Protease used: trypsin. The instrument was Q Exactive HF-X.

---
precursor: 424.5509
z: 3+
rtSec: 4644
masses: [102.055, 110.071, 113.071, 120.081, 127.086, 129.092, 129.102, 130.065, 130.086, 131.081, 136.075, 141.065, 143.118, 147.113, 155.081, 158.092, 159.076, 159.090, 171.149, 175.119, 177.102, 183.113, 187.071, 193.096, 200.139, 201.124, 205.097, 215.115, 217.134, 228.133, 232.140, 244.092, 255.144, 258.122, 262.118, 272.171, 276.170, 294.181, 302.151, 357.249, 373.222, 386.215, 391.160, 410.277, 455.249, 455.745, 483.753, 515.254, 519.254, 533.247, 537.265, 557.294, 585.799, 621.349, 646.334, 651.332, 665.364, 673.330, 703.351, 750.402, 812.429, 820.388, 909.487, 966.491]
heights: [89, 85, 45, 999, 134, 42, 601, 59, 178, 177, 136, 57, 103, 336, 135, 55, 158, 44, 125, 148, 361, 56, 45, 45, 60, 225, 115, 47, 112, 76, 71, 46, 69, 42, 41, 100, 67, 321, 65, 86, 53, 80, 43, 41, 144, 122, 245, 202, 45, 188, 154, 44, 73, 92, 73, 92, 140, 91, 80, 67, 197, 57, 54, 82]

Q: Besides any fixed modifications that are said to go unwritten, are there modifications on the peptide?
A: No, nothing to report.

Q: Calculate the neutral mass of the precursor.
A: Result 1270.631 Da; calc: (m/z − 1.00728) × 3.

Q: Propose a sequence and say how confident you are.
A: {"TGFGPFKNEFK": "99%"}

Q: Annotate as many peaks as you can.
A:
147.113 → y1
294.181 → y2
537.265 → y4
665.364 → y5
812.429 → y6
909.487 → y7
455.249 → y7^2
966.491 → y8
483.753 → y8^2
557.294 → y9^2
585.799 → y10^2
159.076 → b2
129.102 → y1-H2O
130.086 → y1-NH3
276.170 → y2-H2O
519.254 → y4-H2O
141.065 → b2-H2O
131.081 → a2
127.086 → int GP-CO
155.081 → int GP
177.102 → int GF-CO
205.097 → int GF
244.092 → int NE
262.118 → int GFG
302.151 → int FGP
373.222 → int PFK
391.160 → int NEF
102.055 → immonium E
120.081 → immonium F

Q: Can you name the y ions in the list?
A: y1, y2, y4, y5, y6, y7, y8, y9 and y10.

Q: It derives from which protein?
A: Phytanoyl-CoA dioxygenase (DPMN_145385, A0A9D4F5X2, Dreissena polymorpha), residues 4 to 14.

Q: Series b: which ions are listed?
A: b2.

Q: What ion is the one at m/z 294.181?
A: What appears at m/z 294.181 is y2, namely the last 2 residues (FK), charge 1+.